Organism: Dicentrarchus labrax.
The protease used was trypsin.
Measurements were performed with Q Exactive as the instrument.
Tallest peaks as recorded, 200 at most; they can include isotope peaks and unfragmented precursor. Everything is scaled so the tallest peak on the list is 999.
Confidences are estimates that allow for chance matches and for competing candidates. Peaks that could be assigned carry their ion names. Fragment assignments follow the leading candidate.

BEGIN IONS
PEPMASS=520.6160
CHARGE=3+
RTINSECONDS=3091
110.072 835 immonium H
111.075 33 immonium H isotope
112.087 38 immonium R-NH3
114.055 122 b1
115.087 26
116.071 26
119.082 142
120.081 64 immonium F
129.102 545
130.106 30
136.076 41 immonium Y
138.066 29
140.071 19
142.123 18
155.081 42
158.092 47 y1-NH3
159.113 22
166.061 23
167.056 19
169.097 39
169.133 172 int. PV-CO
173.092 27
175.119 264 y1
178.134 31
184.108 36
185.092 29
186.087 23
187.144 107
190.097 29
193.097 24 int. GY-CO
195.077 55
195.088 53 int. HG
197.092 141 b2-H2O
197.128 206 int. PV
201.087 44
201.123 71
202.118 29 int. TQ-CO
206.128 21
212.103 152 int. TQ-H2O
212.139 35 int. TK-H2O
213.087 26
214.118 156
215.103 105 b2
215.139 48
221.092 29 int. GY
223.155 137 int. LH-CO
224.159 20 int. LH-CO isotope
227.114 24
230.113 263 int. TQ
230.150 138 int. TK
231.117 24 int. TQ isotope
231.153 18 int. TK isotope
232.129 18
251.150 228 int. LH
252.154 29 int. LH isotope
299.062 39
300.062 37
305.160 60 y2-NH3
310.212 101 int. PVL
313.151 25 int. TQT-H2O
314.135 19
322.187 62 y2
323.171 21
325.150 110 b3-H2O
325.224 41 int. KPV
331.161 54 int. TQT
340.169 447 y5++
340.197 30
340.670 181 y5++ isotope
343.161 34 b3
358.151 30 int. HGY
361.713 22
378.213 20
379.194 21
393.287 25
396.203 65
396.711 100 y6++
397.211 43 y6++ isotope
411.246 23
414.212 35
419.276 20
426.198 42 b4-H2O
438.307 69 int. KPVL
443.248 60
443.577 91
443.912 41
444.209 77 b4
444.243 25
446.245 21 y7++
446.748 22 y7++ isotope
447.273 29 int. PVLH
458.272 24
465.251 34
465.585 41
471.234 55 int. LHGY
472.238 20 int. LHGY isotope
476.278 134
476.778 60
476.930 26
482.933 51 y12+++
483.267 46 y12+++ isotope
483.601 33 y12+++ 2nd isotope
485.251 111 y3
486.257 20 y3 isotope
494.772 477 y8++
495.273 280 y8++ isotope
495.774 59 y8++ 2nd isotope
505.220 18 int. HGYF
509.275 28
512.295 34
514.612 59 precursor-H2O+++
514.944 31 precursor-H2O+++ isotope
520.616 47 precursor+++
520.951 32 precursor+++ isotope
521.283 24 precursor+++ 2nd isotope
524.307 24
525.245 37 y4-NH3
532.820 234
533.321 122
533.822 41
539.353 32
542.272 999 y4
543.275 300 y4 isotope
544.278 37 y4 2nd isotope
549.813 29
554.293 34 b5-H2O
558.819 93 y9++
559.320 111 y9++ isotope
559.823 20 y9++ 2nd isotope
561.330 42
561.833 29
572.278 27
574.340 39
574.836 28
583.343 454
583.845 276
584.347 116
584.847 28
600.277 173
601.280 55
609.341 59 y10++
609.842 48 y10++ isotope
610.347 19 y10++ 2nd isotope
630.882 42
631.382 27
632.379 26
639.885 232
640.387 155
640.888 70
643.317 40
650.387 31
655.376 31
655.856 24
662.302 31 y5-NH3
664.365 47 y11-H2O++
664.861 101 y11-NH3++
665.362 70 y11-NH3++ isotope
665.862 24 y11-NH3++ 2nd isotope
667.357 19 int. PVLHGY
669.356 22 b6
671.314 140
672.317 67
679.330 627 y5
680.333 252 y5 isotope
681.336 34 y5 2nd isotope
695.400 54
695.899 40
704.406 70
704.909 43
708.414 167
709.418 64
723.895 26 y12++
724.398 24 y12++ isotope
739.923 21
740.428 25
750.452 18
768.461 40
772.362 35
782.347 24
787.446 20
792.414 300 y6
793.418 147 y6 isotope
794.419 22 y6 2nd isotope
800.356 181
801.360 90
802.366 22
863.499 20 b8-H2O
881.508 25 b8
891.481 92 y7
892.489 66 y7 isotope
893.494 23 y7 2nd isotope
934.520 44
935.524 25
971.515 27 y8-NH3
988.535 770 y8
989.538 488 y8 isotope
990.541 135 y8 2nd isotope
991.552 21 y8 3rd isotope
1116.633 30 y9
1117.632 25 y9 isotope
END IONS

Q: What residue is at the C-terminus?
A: Arginine, i.e. R.

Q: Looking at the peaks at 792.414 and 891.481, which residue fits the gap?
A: The residue mass of valine (V) is 99.068, which matches the gap of 99.067.

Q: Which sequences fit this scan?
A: (ac)-ATQTKPVLHGYFR
Estimated probability: 99%
Competing matches: none